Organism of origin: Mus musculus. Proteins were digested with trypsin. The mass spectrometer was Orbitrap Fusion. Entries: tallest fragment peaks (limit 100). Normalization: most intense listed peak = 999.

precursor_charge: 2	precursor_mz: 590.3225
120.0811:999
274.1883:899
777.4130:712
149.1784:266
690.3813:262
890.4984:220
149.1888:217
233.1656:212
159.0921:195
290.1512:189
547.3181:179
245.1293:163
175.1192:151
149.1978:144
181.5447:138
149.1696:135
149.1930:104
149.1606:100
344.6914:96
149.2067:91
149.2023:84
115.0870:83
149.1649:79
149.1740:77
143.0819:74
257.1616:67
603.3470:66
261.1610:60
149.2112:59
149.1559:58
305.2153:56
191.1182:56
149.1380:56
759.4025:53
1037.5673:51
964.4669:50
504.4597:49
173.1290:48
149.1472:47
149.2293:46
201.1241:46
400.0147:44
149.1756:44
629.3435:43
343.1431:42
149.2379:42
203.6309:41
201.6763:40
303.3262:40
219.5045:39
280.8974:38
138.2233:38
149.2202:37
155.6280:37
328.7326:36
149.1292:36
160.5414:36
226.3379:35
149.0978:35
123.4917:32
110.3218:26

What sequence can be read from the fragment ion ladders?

In neutral form, the 2+ precursor at m/z 590.3225 has a mass of 1178.630 Da.

The y series goes from the C-terminus, and its starting value is water plus a proton (19.018):
y1 175.1192: +156.1014 = R
y2 274.1883: +99.0691 = V
y(n) 603.3470: +329.1587 = an unresolved gap
y(n) 777.4130: +174.0660 = a mass that would fit A + C, or S + S
y(n) 890.4984: +113.0854 = L/I
y(n) 1037.5673: +147.0689 = F
Mass difference, last y ion to MH+: 142.07 = a gap consistent with A + A

b ladder, read from the N-terminal end, beginning with a proton (1.007):
b2 143.0819: +142.0746 = a gap consistent with A + A
b3 290.1512: +147.0693 = F
b(n) 690.3813: +400.2301 = an unresolved gap

Given the precursor mass, the b ion at 690.3813 and the y ion at 603.3470 break bonds that are 113.08 apart: L/I
Given the precursor mass, the b ion at 690.3813 and the y ion at 274.1883 break bonds that are 216.08 apart: a mass that would fit C + L/I, or D + T, or E + S

These singly charged ions give only part of the sequence: {142.0746}FL{174.0660}L{216.08}VR. Leu and Ile weigh the same, so both are written L.

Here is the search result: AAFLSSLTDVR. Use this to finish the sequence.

142.0746 Da is AA, whose residues add up to 142.074.
174.0660 Da is SS, whose residues add up to 174.064.
216.08 Da is TD, whose residues add up to 216.075.
The whole peptide comes to 1178.630 Da, against 1178.630 measured.

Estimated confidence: near certain
Marked peaks: 115.0870 is a2, 120.0811 is immonium F, 143.0819 is b2, 173.1290 is internal LS-CO, 175.1192 is y1, 201.1241 is internal LS, 233.1656 is internal FL-CO, 257.1616 is y2-NH3, 261.1610 is internal FL, 274.1883 is y2, 290.1512 is b3, 603.3470 is y5, 690.3813 is b7, 759.4025 is y7-H2O, 777.4130 is y7, 890.4984 is y8, 1037.5673 is y9